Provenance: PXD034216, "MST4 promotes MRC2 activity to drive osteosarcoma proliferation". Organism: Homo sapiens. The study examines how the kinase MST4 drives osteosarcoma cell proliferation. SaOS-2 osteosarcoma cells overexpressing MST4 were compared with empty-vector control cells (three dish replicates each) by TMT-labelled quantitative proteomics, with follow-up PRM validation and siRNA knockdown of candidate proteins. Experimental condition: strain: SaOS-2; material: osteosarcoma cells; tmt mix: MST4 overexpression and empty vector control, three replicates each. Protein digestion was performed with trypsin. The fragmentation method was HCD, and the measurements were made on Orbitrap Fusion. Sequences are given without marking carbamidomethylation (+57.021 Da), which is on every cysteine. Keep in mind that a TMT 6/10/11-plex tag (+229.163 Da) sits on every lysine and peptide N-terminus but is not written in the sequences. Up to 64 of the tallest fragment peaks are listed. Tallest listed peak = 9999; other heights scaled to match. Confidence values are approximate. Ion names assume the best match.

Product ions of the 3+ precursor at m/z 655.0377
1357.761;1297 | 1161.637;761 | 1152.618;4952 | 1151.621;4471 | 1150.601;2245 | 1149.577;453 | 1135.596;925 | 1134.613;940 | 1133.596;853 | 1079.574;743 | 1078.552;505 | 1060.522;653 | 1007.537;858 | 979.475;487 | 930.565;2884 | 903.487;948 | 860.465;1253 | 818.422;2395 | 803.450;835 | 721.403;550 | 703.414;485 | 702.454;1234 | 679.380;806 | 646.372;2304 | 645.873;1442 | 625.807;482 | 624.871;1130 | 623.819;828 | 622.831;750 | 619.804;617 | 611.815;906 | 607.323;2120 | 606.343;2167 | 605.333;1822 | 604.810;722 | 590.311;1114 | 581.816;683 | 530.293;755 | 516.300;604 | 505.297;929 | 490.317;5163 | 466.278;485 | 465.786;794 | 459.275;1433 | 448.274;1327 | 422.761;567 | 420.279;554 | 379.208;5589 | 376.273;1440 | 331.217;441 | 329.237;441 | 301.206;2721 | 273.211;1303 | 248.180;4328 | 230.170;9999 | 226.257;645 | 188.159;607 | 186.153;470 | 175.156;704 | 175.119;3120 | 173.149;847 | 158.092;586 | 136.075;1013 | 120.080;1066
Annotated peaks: 230.170 (intact tag); 175.119 (y_1); 606.343 (b_3); 459.275 (b_2); 1357.761 (y_10); 120.080 (Imm-F); 679.380 (y_10^2); 1161.637 (y_8); 158.092 (y_1-17); 422.761 (y_5^2); 331.217 (b_1)
First choice: TQFPVSTESQKPR - 90%
Modified residues: only the fixed ones; Calculated mass: 1962.0940 Da; Mass error: -1.4 ppm; Explained intensity: 23%; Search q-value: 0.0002; Species: Homo sapiens; Observed mass: 1962.091 Da